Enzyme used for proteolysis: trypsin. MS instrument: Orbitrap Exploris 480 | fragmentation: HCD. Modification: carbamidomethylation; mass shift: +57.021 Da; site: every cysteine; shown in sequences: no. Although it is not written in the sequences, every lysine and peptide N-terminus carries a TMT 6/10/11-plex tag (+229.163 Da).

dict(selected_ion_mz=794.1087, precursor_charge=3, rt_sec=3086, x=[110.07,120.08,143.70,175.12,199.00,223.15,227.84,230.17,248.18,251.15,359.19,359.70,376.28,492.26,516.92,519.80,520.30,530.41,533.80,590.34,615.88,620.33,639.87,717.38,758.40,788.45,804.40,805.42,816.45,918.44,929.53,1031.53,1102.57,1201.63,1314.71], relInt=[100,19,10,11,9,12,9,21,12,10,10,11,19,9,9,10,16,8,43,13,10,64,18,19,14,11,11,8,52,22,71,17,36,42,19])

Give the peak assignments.
175.12 [y1]; 359.19 [y7²⁺]; 804.40 [y8]; 918.44 [y9]; 1031.53 [y10]; 1102.57 [y11]; 1201.63 [y12]; 1314.71 [y13]; 492.26 [b2]; 620.33 [b3]; 717.38 [b4]; 816.45 [b5]; 929.53 [b6]; 533.80 [b7²⁺]; 590.34 [b8²⁺]; 639.87 [b9²⁺]; 788.45 [a5]; 223.15 [int LH-CO]; 251.15 [int LH]; 110.07 [imm. H]; 120.08 [imm. F]; 230.17 [tag ion]

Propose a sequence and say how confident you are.
DFQPVLHLVALNSPLSGGMR [0.98]

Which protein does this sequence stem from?
Collagen alpha-1(XVIII) chain (COL18A1, P39060), residues 1576 to 1595.

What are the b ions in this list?
b2, b3, b4, b5, b6, b7, b8 and b9.

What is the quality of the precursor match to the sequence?
Referenced to the computed m/z of 794.1051, the error is +4.5 ppm.